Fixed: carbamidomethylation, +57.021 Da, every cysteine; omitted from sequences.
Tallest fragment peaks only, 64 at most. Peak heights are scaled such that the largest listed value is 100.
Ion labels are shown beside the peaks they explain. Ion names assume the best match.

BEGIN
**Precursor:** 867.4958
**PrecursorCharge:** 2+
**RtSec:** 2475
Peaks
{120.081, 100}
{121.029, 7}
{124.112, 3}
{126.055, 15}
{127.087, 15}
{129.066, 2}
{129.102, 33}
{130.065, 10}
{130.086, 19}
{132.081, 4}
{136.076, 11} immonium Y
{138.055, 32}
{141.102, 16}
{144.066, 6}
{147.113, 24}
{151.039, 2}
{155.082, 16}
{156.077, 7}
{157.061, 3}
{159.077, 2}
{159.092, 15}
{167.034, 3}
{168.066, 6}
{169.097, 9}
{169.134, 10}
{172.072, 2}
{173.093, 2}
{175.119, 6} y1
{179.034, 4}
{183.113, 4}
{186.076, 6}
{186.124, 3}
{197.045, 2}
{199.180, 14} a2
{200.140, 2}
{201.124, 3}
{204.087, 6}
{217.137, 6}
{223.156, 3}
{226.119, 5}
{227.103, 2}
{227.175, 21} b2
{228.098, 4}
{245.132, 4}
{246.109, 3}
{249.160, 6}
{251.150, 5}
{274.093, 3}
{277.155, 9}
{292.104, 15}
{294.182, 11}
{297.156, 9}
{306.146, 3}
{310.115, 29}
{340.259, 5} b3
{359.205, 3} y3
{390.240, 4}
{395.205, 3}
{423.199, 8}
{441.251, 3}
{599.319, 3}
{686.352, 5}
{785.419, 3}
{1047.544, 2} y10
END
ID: LLIYLATTLQSGTPSR
Confidence in the match: long shot, 25%
Observed mass: 1732.977 Da

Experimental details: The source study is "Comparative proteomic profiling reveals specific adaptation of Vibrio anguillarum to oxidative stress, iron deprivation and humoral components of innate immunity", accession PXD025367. Sample details: organism: Vibrio anguillarum. The digestion used trypsin. The instrument was Q Exactive, and the fragmentation method was HCD.